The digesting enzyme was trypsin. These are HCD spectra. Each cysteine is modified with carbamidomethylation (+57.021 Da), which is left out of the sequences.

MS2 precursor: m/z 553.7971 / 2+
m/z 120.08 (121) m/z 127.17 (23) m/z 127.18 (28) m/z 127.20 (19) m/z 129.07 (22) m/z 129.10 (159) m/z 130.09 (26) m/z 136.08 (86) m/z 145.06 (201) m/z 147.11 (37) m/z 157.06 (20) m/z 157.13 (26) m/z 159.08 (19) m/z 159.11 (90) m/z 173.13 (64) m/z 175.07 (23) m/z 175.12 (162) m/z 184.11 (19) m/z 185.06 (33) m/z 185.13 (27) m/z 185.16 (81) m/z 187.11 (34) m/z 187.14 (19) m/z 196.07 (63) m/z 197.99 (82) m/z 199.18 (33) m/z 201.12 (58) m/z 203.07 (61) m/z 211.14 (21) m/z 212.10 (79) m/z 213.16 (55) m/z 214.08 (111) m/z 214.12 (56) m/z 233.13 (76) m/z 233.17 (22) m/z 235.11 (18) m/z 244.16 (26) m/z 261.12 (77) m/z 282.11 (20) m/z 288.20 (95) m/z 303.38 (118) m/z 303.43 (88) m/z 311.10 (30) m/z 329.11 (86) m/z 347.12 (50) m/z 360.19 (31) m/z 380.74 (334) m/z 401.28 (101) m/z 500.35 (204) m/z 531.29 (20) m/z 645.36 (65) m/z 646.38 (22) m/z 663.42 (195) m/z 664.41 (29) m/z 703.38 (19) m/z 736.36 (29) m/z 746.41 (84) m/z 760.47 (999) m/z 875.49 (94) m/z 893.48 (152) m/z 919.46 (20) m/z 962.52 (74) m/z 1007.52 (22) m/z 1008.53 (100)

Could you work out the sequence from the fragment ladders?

The precursor's neutral mass is 1105.580 Da, given m/z 553.7971 and charge 2+.

Take water plus a proton (19.018) as the start and read the y series from the C-terminus:
y1 175.12: +156.10 = R
y2 288.20: +113.08 = L/I
y3 401.28: +113.08 = L/I
y4 500.35: +99.07 = V
y5 663.42: +163.07 = Y
y6 760.47: +97.05 = P
y7 875.49: +115.02 = D
y8 962.52: +87.03 = S
Mass difference, last y ion to MH+: 144.07 = a gap (could be G + S, in either order)

b ladder as read from the N-terminus, with a proton (1.007) as the base:
b2 145.06: +144.05 = a gap (could be G + S, in either order)
b4 347.12: +202.06 = a gap (could be A + M, or D + S, in either order)

Reading, N- to C-terminus: {144.05}SDPYVLLR (unresolved stretches are given as masses). I and L are not distinguished.

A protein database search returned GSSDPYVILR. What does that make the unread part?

GS weighs 144.053, for the gap of 144.05.
The whole peptide comes to 1105.577 Da, against 1105.580 measured.

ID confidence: secure
Peak labels: y1 175.12 | y2 288.20 | y3 401.28 | y4 500.35 | y5 663.42 | y6 760.47 | y6++ 380.74 | y7 875.49 | y8 962.52 | b2 145.06 | b4 347.12 | b3-H2O 214.08 | b4-H2O 329.11 | SS-H2O internal 157.06 | SS internal 175.07 | SD-H2O internal 185.06 | VI-CO internal 185.16 | SD internal 203.07 | VI internal 213.16 | PY-CO internal 233.13 | PY internal 261.12 | PYV internal 360.19 | imm(Y) 136.08